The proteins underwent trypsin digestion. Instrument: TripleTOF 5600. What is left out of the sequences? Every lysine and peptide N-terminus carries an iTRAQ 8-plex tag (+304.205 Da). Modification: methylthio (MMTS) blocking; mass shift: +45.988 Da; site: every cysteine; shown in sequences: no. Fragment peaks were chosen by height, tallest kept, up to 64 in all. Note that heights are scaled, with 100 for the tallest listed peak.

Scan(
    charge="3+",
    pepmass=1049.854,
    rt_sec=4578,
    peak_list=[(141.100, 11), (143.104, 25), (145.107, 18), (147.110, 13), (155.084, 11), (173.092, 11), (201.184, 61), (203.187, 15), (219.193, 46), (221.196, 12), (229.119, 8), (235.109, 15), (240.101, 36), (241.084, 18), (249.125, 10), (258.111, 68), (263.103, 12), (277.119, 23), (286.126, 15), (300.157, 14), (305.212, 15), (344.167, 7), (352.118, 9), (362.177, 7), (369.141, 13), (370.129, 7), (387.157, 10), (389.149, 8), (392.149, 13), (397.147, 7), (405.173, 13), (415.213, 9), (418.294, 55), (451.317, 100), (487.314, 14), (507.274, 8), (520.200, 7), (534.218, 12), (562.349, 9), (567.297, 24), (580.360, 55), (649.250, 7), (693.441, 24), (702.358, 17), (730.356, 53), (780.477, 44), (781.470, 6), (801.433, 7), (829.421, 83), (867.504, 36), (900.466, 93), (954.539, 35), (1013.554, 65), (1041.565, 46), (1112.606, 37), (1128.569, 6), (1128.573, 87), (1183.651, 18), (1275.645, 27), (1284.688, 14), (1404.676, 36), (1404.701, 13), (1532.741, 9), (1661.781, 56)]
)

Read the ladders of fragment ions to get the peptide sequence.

The precursor sits at m/z 1049.854 with charge 3+, so the neutral mass is 3146.540 Da.

Series: y; read from: C-terminus; start: water plus a proton (19.018):
y1 451.317: +432.299 = K(+304.21)
y2 580.360: +129.043 = E
y3 693.441: +113.081 = L/I
y4 780.477: +87.036 = S
y5 867.504: +87.027 = S
y6 954.539: +87.035 = S
y7 1041.565: +87.026 = S
y8 1112.606: +71.041 = A
y9 1183.651: +71.045 = A
y10 1284.688: +101.037 = T
Whole peptide (MH+) minus the last y ion: 1862.86 = a stretch that the mass alone does not identify

b series | from N-terminus | start H+ (1.007):
b1 418.294: +417.287 = L/I with the terminal +304.21
b2 567.297: +149.003 = C(+45.99)
b3 730.356: +163.059 = Y
b4 829.421: +99.065 = V
b5 900.466: +71.045 = A
b6 1013.554: +113.088 = L/I
b7 1128.573: +115.019 = D
b8 1275.645: +147.072 = F
b9 1404.676: +129.031 = E
b10 1532.741: +128.065 = Q
b11 1661.781: +129.040 = E

Given the precursor mass, the b ion at 1661.781 and the y ion at 1284.688 break bonds that are 202.09 apart: perhaps A + M, or T + T (order unknown)

These steps get as far as LCYVALDFEQE[gap 202.09]TAASSSSLEK, leaving the gaps open. Leu and Ile weigh the same, so both are written L.

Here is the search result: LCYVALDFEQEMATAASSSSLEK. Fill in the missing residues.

- MA: calculated 202.078, observed 202.09
The peptide's calculated mass is 3146.544 Da.

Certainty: almost certain
Annotation: 173.092: internal AT | 229.119: internal LD | 235.109: internal DF-CO | 249.125: internal FE-CO | 263.103: internal DF | 277.119: internal FE | 300.157: internal ALD | 305.212: intact tag | 389.149: internal QEM | 405.173: internal FEQ | 418.294: b1 | 451.317: y1 | 520.200: internal DFEQ | 534.218: internal FEQE | 562.349: y2-H2O | 567.297: b2 | 580.360: y2 | 693.441: y3 | 702.358: a3 | 730.356: b3 | 780.477: y4 | 801.433: a4 | 829.421: b4 | 867.504: y5 | 900.466: b5 | 954.539: y6 | 1013.554: b6 | 1041.565: y7 | 1112.606: y8 | 1128.573: b7 | 1183.651: y9 | 1275.645: b8 | 1284.688: y10 | 1404.676: b9 | 1532.741: b10 | 1661.781: b11